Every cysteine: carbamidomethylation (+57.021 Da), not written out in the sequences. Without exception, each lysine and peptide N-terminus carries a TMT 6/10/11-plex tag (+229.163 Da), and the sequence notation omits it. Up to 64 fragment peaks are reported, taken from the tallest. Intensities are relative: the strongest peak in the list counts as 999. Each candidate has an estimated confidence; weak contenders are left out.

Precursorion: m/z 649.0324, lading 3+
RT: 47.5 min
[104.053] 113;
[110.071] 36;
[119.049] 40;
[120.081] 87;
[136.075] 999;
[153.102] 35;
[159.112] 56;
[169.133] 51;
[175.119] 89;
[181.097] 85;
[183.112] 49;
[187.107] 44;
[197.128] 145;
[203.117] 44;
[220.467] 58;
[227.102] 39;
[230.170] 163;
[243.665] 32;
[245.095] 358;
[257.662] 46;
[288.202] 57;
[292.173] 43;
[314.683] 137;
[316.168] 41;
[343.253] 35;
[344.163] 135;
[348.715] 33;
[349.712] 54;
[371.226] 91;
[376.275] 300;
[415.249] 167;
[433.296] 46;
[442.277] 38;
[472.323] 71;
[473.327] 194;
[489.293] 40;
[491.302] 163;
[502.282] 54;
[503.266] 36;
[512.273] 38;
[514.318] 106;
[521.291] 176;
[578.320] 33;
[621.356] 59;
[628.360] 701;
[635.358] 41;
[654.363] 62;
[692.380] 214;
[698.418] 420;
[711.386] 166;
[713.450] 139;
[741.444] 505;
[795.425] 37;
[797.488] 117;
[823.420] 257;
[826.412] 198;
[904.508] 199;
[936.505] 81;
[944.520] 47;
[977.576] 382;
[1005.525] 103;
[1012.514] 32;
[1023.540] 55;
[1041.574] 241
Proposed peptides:
1. GQVNIYPM[Oxidation]VPEIALR | 0.99
Theoretical neutral mass: 1944.0706 Da | Precursor error: +2.5 ppm | Cleavages seen: 11 of 14 | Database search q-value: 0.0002 | Protein match: Phosphoglucosamine mutase (glmM, A0ABX6NFN6) | Residues: 13-27 | Species: Oceanidesulfovibrio marinus
Ions assigned: imm(M) at 104.053, imm(Y) at 136.075, internal VP-28 at 169.133, y1 at 175.119, internal VP at 197.128, internal PE at 227.102, whole tag at 230.170, internal PM[Oxidation] at 245.095, y2 at 288.202, internal PM[Oxidation]V at 344.163, y6^2+ at 349.712, b2 at 415.249, y4 at 472.323, y9-64^2+ at 489.293, b3 at 514.318, y9^2+ at 521.291, b4 at 628.360, y6 at 698.418, a5 at 713.450, b5 at 741.444, y7 at 797.488, b6 at 904.508, y8 at 944.520, y9-64 at 977.576, y9 at 1041.574

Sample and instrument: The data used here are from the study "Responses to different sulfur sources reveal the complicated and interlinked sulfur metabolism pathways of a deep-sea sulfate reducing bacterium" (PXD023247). In terms of species, the sample is from Oceanidesulfovibrio marinus. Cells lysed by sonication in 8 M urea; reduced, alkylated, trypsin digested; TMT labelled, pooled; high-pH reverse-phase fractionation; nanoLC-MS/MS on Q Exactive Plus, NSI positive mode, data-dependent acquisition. Sample details: run type: fraction series; strain: CS1; material: cells. The protease used was trypsin. Note that the data were acquired on Q Exactive Plus with HCD fragmentation.